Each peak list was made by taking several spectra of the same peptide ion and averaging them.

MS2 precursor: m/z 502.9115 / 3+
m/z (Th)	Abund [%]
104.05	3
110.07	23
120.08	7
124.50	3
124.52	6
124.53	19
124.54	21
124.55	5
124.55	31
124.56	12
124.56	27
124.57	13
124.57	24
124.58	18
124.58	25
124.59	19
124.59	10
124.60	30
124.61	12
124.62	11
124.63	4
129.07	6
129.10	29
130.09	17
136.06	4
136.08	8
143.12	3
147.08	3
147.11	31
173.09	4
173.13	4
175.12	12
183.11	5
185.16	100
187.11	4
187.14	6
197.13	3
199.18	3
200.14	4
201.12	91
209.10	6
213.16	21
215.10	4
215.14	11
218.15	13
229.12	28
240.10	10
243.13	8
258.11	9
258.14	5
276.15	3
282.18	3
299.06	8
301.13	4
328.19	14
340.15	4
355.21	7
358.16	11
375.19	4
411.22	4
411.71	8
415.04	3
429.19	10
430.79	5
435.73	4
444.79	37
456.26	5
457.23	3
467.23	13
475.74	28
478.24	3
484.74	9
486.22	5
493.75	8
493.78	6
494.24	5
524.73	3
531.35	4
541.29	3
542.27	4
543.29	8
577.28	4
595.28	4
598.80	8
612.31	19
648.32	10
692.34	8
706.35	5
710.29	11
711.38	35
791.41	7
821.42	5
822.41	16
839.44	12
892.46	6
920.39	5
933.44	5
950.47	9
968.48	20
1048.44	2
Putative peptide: LVDIEQVS[Phospho]STHAK (good)
Matched intensity: 43%; Backbone bonds with an ion: 8 of 12; From protein: DNA-directed RNA polymerase subunit alpha (rpoA, P0A7Z4); Residues: 13-25
Annotation: y1 at 147.11, y2 at 218.15, y3 at 355.21, y4 at 456.26, y5 at 543.29, y6 at 710.29, b2 at 213.16, b3 at 328.19, y1-H2O at 129.10, y1-NH3 at 130.09, y2-H2O at 200.14, y2-NH3 at 201.12, y6-H3PO4 at 612.31, y7-H3PO4 at 711.38, y8-H3PO4 at 839.44, y8-NH3 at 920.39, y9-H3PO4 at 968.48, y9-H2O at 1048.44, y9-H3PO4++ at 484.74, y9-H2O++ at 524.73, y10-H3PO4++ at 541.29, y11-H3PO4++ at 598.80, a2 at 185.16, int. DIE-H2O at 340.15, int. DIE at 358.16, int. VDIE at 457.23, int. DIEQ at 486.22, imm(H) at 110.07

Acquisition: The biological material was derived from Escherichia coli. Fragmentation used: HCD.